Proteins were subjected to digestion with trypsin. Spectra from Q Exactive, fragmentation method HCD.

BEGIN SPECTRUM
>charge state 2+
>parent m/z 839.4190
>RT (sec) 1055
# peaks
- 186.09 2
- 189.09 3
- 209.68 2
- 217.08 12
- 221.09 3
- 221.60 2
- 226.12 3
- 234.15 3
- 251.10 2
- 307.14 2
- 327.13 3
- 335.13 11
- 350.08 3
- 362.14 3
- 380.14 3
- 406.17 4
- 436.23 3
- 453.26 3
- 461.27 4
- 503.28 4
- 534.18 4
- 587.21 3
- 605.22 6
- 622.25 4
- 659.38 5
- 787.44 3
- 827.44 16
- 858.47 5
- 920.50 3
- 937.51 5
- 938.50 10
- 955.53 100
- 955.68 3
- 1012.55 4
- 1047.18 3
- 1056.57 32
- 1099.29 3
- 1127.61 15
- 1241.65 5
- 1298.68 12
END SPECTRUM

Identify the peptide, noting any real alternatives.
TDYGNATPAQRPTASK, 90%

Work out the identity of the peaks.
int(NA) 186.09
a2 189.09
b2 217.08
int(YG) 221.09
y2 234.15
int(YGN) 335.13
b3-H2O 362.14
b3 380.14
int(YGNA) 406.17
int(PAQR) 453.26
y5 503.28
b5-NH3 534.18
b6-NH3 605.22
b6 622.25
y6 659.38
y7 787.44
y8 858.47
y9-NH3 938.50
y9 955.53
y10 1056.57
y11 1127.61
y12 1241.65
y13 1298.68

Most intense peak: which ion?
The signal at m/z 955.53 is annotated y9: the last 9 residues (PAQRPTASK), charge 1+.

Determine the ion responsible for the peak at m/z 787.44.
The m/z 787.44 peak is y7, meaning the last 7 residues (QRPTASK), charge 1+.